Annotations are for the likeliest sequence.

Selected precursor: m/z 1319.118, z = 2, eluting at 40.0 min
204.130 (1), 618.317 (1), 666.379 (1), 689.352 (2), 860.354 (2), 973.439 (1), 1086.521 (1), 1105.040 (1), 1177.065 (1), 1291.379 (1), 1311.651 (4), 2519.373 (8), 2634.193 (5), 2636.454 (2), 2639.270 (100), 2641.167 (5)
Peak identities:
860.354	b10
973.439	b11 +I
1086.521	b12 +L
Proposed sequence: TADAAGC[Carbamidomethyl]GGVILVGDC[Carbamidomethyl]VDPYSVEGVR (prob. 60%); something else (prob. 40%)

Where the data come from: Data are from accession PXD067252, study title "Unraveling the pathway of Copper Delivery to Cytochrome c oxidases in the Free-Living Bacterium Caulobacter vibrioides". Organism of origin: Caulobacter vibrioides NA1000. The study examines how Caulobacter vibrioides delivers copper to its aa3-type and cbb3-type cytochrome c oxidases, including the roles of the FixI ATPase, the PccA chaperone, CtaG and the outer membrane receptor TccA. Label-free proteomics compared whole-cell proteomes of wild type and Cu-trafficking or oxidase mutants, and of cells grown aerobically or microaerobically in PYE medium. Sample conditions: strain: NA1000; material: whole cells. The protease here was trypsin. The peptides were measured on timsTOF Pro.